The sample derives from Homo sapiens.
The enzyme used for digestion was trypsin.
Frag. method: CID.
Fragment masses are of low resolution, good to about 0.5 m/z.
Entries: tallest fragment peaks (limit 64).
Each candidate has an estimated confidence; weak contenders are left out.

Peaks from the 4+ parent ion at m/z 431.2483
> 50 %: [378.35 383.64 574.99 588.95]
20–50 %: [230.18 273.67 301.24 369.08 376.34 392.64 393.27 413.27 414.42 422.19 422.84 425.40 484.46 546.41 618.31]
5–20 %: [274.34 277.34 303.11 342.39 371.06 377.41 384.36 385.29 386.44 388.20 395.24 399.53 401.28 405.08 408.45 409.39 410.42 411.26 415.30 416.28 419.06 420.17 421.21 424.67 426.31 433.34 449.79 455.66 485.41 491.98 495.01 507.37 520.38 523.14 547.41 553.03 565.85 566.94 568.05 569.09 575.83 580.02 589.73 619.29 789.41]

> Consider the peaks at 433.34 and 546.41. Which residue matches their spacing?
The match is leucine or isoleucine (L/I): gap 113.07, residue mass 113.08.

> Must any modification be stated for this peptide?
Yes, report a TMT 6/10/11-plex tag on the N-terminus and a TMT 6/10/11-plex tag on K12.

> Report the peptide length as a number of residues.
The peptide has 12 residues.

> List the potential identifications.
1. (tmt)-SATEHVQGHLGK(tmt) (confidence 0.99)

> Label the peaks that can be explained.
376.34 = y1; 433.34 = y2; 546.41 = y3; 342.39 = y4²⁺; 484.46 = y7²⁺; 553.03 = y8²⁺; 369.08 = y8³⁺; 388.20 = b2; 618.31 = b4; 378.35 = b5²⁺; 491.98 = b7²⁺; 520.38 = b8²⁺; 588.95 = b9²⁺; 580.02 = b9-H2O²⁺; 547.41 = y3 M+1; 619.29 = b4 M+1

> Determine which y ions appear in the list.
y1, y2, y3, y4, y7 and y8.

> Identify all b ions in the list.
b2, b4, b5, b7, b8 and b9.